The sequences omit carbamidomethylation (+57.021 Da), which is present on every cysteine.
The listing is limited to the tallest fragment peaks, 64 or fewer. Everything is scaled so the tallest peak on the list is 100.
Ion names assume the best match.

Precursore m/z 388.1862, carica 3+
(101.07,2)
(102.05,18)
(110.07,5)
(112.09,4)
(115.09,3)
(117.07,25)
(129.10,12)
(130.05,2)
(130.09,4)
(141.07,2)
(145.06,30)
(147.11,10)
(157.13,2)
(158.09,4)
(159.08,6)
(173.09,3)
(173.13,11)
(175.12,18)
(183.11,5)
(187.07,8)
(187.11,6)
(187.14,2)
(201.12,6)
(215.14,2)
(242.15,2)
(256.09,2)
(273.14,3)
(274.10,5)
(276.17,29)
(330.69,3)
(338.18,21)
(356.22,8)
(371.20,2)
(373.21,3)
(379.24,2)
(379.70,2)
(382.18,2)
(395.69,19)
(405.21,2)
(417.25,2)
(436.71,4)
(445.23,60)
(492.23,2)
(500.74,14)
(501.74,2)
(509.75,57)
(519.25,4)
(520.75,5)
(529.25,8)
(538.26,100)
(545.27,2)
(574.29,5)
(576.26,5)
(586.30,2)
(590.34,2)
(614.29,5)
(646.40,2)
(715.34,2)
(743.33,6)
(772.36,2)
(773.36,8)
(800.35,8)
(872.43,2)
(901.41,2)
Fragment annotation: 175.12 (y1+), 276.17 (y2+), 405.21 (y3+), 519.25 (y4+), 338.18 (y5++), 395.69 (y6++), 445.23 (y7++), 509.75 (y8++), 538.26 (y9++), 145.06 (b2+), 274.10 (b3+), 158.09 (y1-NH3+), 773.36 (y6-NH3+), 872.43 (y7-NH3+), 436.71 (y7-NH3++), 500.74 (y8-H2O++), 529.25 (y9-H2O++), 256.09 (b3-H2O+), 117.07 (a2+), 382.18 (parent-H2O+++), 159.08 (internal-GE-CO), 187.07 (internal-GE), 371.20 (internal-VDR), 102.05 (immonium E), 112.09 (immonium R-NH3)
Peptide: SGEVDRNETR
Est. probability: 0.99
Alternative assignments: nothing close
Elemental formula: C44H75N17O20
Calculated monoisotopic mass: 1161.5374 Da
Mass error: -0.6 ppm
Intensity explained: 75%
Bonds covered: 9 of 9
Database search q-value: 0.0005
Measured neutral mass: 1161.537 Da

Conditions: Digested with trypsin. The measurements used Orbitrap Exploris 480 as the mass spectrometer and HCD for fragmentation.